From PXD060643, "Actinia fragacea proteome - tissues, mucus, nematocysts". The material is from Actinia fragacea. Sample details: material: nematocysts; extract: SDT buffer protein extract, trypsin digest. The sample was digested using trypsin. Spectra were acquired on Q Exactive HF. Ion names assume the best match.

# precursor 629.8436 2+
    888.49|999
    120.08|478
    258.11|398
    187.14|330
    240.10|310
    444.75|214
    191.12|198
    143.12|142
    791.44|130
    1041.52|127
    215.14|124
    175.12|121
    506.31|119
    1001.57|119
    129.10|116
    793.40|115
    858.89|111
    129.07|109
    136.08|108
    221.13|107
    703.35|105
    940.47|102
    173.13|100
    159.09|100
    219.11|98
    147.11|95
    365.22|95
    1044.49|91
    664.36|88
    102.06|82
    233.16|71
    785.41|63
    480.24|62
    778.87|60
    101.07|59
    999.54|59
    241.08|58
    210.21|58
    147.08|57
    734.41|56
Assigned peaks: imm. Q at 101.07, a(1) at 102.06, imm. F at 120.08, y(1) at 175.12, b(2)-H2O at 240.10, b(2)-NH3 at 241.08, b(2) at 258.11, y(8)++ at 444.75, y(4) at 506.31, y(6) at 734.41, y(7) at 791.44, y(8) at 888.49, y(9) at 1001.57
Possible sequences:
1. EQLPGLDLFAR: 99%
PTMs: none
Precursor mass error: +0.7 ppm
Intensity explained: 52%
Bond coverage: 6 of 10
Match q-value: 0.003
Residues whose order the peaks leave open: E1-Q2, L6-D7, L8-A10
Probably mixed in: AFTFEALDFAK/2 at m/z 630.32, with y(1) at 147.11, b(2) at 219.11, y(3) at 365.22, y(4) at 480.24, y(6) at 664.36, y(7) at 793.40, y(8) at 940.47, y(9) at 1041.52